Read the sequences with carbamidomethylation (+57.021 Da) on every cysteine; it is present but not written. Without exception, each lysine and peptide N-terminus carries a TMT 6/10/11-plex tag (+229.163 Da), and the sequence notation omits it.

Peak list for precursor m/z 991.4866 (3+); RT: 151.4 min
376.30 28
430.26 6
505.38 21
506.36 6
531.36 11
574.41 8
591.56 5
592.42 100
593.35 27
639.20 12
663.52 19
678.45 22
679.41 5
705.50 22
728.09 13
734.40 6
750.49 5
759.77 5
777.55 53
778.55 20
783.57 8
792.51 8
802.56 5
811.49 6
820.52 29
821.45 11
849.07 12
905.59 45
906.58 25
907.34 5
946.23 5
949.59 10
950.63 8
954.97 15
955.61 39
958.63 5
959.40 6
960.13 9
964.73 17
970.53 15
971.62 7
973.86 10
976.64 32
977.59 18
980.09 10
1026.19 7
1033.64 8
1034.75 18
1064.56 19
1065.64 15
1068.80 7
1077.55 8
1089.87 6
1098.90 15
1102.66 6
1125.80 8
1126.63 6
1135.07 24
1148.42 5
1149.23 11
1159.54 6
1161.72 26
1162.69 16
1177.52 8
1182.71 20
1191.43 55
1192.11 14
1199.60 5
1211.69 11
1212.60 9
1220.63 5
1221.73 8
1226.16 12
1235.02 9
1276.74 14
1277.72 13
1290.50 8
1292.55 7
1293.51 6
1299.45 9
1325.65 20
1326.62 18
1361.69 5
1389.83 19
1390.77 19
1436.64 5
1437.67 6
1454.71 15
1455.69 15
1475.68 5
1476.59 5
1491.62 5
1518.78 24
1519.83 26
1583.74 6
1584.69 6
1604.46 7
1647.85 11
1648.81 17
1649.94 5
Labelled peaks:
376.30,y1 +K
505.38,y2 +E
592.42,y3 +S
705.50,y4 +I
820.52,y5 +D
949.59,y6 +E
1064.56,y7 +D
1211.69,y8 +M[Oxidation]
1325.65,y9 +N
663.52,y9 2+
1454.71,y10 +E
728.09,y10 2+
1583.74,y11 +E
792.51,y11 2+
849.07,y12 2+ +L
970.53,y14 2+ +QD
1034.75,y16 2+ +AG
1098.90,y17 2+ +Q
1221.73,y19 2+ +FV
430.26,b2 +SL
531.36,b3 +T
678.45,b4 +F
777.55,b5 +V
905.59,b6 +Q
976.64,b7 +A
1033.64,b8 +G
1161.72,b9 +Q
1276.74,b10 +D
1389.83,b11 +L
1518.78,b12 +E
1647.85,b13 +E
954.97,b15 2+ +NM[Oxidation]
1191.43,b19 2+
1299.45,b21 2+ +SE
574.41,y3-H2O
802.56,y5-H2O
1436.64,y10-H2O
1437.67,y10-NH3
958.63,b7-H2O
506.36,y2 iso1
593.35,y3 iso1
679.41,b4 iso1
778.55,b5 iso1
821.45,y5 iso1
950.63,y6 iso1
977.59,b7 iso1
1065.64,y7 iso1
1162.69,b9 iso1
1212.60,y8 iso1
1277.72,b10 iso1
1326.62,y9 iso1
1390.77,b11 iso1
1455.69,y10 iso1
1519.83,b12 iso1
1584.69,y11 iso1
Suggested sequence: SLTFVQAGQDLEENM[Oxidation]DEDISEK, 99%
Mass error: +0.2 ppm
Matched intensity: 71%
Bonds covered: 20 of 21

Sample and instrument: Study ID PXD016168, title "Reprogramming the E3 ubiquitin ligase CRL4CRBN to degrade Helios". This one is from Homo sapiens. Experimental condition: run type: fraction series; strain: Jurkat; material: cells; health: T-cell acute lymphoblastic leukemia cell line; time: 4 hours; tmt channels: vehicle (DMSO) x3, ALV1 1 µM, ALV2 1 µM; fraction: 24. Proteolytic enzyme: trypsin. Precursors were fragmented using CID; instrument: Orbitrap Fusion Lumos. Expect fragment mass errors of up to 0.5 m/z.